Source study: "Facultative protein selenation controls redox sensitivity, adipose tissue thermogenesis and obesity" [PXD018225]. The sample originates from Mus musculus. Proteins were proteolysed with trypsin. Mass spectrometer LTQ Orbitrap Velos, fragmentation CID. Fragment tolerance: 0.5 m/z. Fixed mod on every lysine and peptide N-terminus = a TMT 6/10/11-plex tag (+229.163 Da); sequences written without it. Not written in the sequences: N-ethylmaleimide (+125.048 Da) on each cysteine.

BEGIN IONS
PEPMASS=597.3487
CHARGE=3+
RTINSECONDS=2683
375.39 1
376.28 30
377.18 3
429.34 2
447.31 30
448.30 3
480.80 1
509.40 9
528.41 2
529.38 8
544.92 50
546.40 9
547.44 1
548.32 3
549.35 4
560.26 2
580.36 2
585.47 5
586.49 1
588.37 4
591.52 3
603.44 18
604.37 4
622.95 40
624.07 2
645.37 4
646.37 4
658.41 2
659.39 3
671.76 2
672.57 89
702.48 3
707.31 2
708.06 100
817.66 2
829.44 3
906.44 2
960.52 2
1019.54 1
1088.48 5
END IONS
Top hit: EAVSGGVMGAVGVAK
P(correct): 99%
Modified residues: only the fixed ones
Formula: C72[13C]8H138N18[15N]2O23S
Calculated mass: 1789.0173 Da
Intensity explained: 88%
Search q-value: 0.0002
Residues the ladder does not order: E1-V7
Fragment matches: 376.28 is y1, 377.18 is y1 M+1, 447.31 is y2, 448.30 is y2 M+1, 509.40 is b9++, 544.92 is b10++, 546.40 is y3, 547.44 is y3 M+1, 591.52 is parent-H2O+++, 603.44 is y4, 604.37 is y4 M+1, 622.95 is b12++, 645.37 is a5, 672.57 is b13++, 702.48 is y5, 708.06 is b14++, 829.44 is b7, 960.52 is b8, 1088.48 is b10